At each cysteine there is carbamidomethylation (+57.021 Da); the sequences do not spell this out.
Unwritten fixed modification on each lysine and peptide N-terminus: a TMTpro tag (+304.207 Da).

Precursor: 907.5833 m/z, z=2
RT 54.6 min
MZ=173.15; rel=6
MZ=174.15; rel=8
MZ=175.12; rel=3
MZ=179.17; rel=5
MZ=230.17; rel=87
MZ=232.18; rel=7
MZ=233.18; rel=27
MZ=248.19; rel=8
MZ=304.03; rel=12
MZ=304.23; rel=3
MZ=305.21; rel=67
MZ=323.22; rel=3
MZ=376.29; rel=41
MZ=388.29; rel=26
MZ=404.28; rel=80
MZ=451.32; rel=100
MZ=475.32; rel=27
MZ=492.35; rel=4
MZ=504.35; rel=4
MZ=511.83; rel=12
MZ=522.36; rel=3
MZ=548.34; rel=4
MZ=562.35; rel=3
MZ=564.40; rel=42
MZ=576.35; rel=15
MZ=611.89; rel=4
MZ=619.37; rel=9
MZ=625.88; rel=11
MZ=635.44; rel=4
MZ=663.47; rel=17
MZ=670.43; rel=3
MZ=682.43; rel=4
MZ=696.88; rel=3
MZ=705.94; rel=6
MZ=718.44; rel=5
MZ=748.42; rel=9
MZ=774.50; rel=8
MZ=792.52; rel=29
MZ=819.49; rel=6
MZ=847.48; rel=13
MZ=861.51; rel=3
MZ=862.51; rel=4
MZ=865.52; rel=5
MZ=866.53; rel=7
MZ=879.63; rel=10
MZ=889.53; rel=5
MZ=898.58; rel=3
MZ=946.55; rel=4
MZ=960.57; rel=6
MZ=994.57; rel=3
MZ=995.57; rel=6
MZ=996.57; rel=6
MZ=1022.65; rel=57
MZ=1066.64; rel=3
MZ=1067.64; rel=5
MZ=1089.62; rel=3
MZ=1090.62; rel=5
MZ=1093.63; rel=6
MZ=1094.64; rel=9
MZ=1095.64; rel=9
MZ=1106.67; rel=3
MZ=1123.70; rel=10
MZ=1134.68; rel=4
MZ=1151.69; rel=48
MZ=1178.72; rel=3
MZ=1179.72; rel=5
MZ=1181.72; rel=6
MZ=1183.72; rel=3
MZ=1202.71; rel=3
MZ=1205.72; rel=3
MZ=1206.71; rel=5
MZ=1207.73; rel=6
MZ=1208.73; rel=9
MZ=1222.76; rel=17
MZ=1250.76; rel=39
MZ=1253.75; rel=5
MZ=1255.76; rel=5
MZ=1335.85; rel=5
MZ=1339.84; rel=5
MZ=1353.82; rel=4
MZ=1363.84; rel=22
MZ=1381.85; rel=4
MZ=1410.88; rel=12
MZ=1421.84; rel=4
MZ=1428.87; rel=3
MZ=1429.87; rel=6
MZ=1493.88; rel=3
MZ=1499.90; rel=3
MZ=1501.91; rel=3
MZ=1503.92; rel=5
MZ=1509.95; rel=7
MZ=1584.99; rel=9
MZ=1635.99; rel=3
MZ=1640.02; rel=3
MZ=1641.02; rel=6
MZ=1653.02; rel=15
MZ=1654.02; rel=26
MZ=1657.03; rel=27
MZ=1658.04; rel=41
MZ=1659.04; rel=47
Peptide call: VAKDEVIK (99%)
Elemental formula: C64[13C]21H147N13[15N]6O22
Calculated mass: 1813.1495 Da
Intensity explained: 54%
Cleavages seen: 6 of 7
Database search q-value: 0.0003
Protein: 3-alpha-hydroxysteroid dehydrogenase (Akr1c9, P23457)
Residues: 29-36
Precursor neutral mass: 1813.152 Da
Assignments: {"305.21": "cleaved tag", "376.29": "a1+", "404.28": "b1+", "451.32": "y1+", "475.32": "b2+", "504.35": "int(AK)", "511.83": "b4++", "548.34": "int(KD)", "564.40": "y2+", "576.35": "b5++", "619.37": "int(AKD)", "625.88": "b6++", "663.47": "y3+", "670.43": "y6++", "682.43": "b7++", "705.94": "y7++", "748.42": "int(AKDE)", "774.50": "y4-H2O+", "792.52": "y4+", "879.63": "a3+", "889.53": "y5-H2O+", "898.58": "precursor-H2O++", "1022.65": "b4+", "1123.70": "a5+", "1151.69": "b5+", "1222.76": "a6+", "1250.76": "b6+", "1335.85": "a7+", "1339.84": "y6+", "1363.84": "b7+", "1410.88": "y7+"}

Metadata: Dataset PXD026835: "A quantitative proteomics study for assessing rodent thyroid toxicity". The sample was sourced from Rattus norvegicus. Experimental condition: strain: Wistar (RjHan:WI), male; material: liver; fraction: 1. Digestion was done with trypsin. Instrument: Q Exactive HF, HCD.